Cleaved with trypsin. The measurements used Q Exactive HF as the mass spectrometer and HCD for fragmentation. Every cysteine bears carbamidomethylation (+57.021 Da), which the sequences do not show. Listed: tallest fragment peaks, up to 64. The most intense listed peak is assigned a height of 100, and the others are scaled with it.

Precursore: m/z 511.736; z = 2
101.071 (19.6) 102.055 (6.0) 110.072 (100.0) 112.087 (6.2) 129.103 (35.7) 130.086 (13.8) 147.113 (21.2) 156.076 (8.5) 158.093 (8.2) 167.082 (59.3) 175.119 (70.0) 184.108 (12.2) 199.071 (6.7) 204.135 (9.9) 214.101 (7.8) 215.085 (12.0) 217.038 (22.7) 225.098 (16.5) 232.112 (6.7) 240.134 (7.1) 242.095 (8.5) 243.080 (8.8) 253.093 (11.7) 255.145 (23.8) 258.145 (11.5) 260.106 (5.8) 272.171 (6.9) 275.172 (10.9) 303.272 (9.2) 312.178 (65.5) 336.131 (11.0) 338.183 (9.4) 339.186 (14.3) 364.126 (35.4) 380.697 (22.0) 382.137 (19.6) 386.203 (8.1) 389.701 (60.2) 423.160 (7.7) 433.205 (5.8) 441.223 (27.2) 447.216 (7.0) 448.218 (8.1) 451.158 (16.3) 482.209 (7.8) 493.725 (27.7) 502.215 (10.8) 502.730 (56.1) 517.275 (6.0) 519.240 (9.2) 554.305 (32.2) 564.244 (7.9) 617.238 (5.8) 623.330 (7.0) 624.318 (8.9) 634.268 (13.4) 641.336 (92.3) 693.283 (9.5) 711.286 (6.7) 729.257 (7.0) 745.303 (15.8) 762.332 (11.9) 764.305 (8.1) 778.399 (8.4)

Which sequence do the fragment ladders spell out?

The neutral mass is 1021.457 Da for the 2+ precursor at m/z 511.736.

The y ions, taken from the C-terminus, build up from water plus a proton (19.018):
y1 175.119: +156.101 = R
y2 312.178: +137.059 = H
y3 441.223: +129.045 = E
y4 554.305: +113.082 = L/I
y5 641.336: +87.031 = S
y6 778.399: +137.063 = H
Whole peptide (MH+) minus the last y ion: 244.07 = a gap (could be D + E, in either order)

Stepping through the b ions from the N-terminus, beginning from a proton (1.007):
b? 382.137: +381.130 = residues not identified by this step
b? 711.286: +329.149 = residues not identified by this step
Delta (MH+ - H2O - last b): 293.17 = a gap (could be H + R, in either order)

These singly charged ions give only part of the sequence: <244.07>HSLEHR. I and L are not distinguished.

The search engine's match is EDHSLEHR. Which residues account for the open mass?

ED weighs 244.070, for the gap of 244.07.
Calculated mass 1021.458 Da; observed 1021.457 Da.

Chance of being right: 0.99
Fragment annotation:
imm. H	110.072
y5	641.336
y1	175.119
y2	312.178
y6++	389.701
p-H2O++	502.730
b3-H2O	364.126
y4	554.305
y3	441.223
y6-H2O++	380.697
b3	382.137
int HS	225.098
b4-H2O	451.158
int DH	253.093
b6-H2O	693.283
int HSL	338.183
y5-NH3	624.318
y6	778.399
y1-NH3	158.093
b5-H2O	564.244
y7++	447.216
y5-H2O	623.330
b6	711.286
imm. R-NH3	112.087
a1	102.055